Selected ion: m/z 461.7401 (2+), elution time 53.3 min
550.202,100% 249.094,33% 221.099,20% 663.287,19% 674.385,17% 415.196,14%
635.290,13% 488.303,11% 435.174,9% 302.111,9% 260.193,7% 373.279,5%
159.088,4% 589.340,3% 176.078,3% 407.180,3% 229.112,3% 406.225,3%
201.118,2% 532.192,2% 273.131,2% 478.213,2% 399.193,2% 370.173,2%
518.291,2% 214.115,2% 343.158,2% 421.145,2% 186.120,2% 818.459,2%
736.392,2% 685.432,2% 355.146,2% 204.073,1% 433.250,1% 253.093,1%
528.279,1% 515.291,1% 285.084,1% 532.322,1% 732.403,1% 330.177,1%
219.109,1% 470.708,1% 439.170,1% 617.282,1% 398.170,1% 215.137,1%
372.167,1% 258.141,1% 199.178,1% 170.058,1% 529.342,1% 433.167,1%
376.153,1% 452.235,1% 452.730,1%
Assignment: [Gln->pyro-Glu]-QHWDLIK
Probability correct: 95%
Modified residues: cyclisation to pyroglutamate on the N-terminus | Monoisotopic mass: 921.4709 Da | Error: -5.6 ppm | Intensity explained: 81% | Protein: Tail tubular protein B (gp34, A9J7C0) | Position in protein: 651-657 | Taxon: Pseudomonas phage | Precursor neutral mass: 921.466 Da | Order not fixed by the main ion series: I6-K7
Peak identities: 550.202: b4, 249.094: b2, 221.099: a2, 663.287: b5, 674.385: y5, 415.196: WDL internal, 635.290: a5, 488.303: y4, 435.174: b3, 302.111: WD internal, 260.193: y2, 373.279: y3, 407.180: a3, 406.225: y6++, 532.192: b4-H2O, 528.279: WDLI internal, 439.170: HWD internal, 452.730: precursor-H2O++

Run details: The origin of the sample is Pseudomonas phage LUZ19. Proteins were subjected to digestion with trypsin. MS instrument: impact II.